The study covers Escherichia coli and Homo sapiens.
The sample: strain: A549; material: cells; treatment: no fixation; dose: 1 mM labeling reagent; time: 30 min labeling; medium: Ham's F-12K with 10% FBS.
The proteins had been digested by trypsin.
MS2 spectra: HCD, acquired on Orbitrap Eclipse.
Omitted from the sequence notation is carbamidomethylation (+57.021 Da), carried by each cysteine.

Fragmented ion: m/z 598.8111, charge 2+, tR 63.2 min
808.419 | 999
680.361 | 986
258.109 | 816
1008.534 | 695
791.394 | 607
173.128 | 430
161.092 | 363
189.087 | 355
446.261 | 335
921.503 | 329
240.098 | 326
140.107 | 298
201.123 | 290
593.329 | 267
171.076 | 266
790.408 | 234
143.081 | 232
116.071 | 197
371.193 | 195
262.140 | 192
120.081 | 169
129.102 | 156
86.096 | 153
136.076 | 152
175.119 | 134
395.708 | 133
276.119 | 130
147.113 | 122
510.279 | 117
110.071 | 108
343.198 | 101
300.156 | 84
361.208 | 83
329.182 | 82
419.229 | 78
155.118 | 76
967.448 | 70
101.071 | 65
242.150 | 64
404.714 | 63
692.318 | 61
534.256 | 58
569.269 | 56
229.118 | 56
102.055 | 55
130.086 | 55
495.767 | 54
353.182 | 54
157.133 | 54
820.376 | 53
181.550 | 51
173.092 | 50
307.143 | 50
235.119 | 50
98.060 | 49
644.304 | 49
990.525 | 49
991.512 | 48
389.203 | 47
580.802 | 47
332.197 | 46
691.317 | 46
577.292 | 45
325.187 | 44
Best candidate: STSIQSFK(prop)DK (strong, 90%)
Mods: propionylation on K8; Calculated mass: 1195.6085 Da; Precursor mass error: -0.7 ppm; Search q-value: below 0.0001; Protein match: Plastin-3 (PLS3, P13797); Protein's organism: Homo sapiens
Assigned peaks: [(808.419, "y6"), (680.361, "y5"), (258.109, "b3-H2O"), (1008.534, "y8"), (791.394, "y6-NH3"), (173.128, "int(SI-CO)"), (161.092, "a2"), (189.087, "b2"), (446.261, "y3"), (921.503, "y7"), (201.123, "int(SI)"), (593.329, "y4"), (171.076, "b2-H2O"), (790.408, "y6-H2O"), (371.193, "b4-H2O"), (262.140, "y2"), (120.081, "immonium F"), (129.102, "y1-H2O"), (86.096, "immonium L/I"), (395.708, "y6-H2O++"), (276.119, "b3"), (147.113, "y1"), (300.156, "int(K(prop)D)"), (361.208, "a4"), (329.182, "int(SIQ)"), (419.229, "int(SFK(prop))"), (101.071, "immonium Q"), (242.150, "int(IQ)"), (404.714, "y6++"), (534.256, "int(SFK(prop)D)"), (130.086, "y1-NH3"), (495.767, "y8-H2O++"), (990.525, "y8-H2O"), (991.512, "y8-NH3"), (389.203, "b4"), (332.197, "int(FK(prop))")]